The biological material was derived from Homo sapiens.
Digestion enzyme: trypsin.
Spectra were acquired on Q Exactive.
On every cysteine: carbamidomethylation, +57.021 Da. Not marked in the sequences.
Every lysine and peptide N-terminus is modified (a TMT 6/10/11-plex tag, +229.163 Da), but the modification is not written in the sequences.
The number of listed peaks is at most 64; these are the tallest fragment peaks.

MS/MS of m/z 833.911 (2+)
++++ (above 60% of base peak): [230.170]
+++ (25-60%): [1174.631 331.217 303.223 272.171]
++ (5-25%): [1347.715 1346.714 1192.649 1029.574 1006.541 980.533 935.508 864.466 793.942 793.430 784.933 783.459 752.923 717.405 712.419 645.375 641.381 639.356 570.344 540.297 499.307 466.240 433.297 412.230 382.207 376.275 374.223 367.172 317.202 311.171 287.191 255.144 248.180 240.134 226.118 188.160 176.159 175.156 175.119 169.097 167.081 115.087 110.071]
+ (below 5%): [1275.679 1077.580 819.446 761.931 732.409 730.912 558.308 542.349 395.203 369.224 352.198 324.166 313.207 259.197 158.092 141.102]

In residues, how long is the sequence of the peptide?
Number of residues: 14.

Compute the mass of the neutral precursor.
Multiplying (m/z − 1.00728) by 2 gives a neutral mass of 1665.807 Da.

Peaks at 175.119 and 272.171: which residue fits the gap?
The spacing of 97.052 matches proline (P), whose residue mass is 97.053.

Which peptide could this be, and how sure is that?
  TPAAAAAM[+15.9949]NLAS[+79.9663]PR	firm

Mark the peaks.
175.119 (y1), 272.171 (y2), 331.217 (b1), 499.307 (b3), 570.344 (b4), 641.381 (b5), 712.419 (b6), 783.459 (b7), 158.092 (y1-NH3), 255.144 (y2-NH3), 412.230 (y4-H3PO4), 639.356 (y6-H3PO4), 980.533 (b9-CH4SO), 303.223 (a1), 542.349 (a4), 240.134 (int. PAA), 311.171 (int. PAAA), 382.207 (int. PAAAA), 230.170 (intact tag)